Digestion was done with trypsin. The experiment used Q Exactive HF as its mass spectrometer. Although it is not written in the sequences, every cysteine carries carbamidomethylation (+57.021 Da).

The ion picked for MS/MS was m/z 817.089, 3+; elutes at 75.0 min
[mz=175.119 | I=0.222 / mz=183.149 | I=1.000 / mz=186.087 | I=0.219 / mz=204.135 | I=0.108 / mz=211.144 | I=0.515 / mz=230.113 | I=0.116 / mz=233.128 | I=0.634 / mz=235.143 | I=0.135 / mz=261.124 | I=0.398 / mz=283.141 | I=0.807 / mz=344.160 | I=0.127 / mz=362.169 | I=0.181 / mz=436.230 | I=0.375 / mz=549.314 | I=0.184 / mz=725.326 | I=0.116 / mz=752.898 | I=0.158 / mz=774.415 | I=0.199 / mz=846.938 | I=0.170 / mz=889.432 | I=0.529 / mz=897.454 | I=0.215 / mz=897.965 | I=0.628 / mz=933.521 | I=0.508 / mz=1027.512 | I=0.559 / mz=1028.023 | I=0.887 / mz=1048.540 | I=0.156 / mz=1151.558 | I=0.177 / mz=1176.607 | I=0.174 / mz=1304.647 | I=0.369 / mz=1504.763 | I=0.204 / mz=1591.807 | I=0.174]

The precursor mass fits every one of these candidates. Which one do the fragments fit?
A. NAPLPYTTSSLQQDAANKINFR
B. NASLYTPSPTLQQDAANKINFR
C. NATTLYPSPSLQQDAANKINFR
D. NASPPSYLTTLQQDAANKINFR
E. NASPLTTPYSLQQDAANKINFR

A fits best. The number of matched b and y ions is 15 for A, 8 for B, 10 for C, 8 for D and 10 for E.

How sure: 0.99
Identified fragments: 175.119 y(1), 183.149 int(PL-CO), 186.087 b(2), 211.144 int(PL), 233.128 int(PY-CO), 261.124 int(PY), 283.141 b(3), 344.160 int(PYT-H2O), 362.169 int(PYT), 436.230 y(3), 549.314 y(4), 752.898 y(13)^2, 774.415 y(6)-NH3, 846.938 y(15)^2, 897.454 y(16)^2, 933.521 y(8), 1027.512 y(18)^2, 1048.540 y(9), 1176.607 y(10), 1304.647 y(11), 1504.763 y(13), 1591.807 y(14)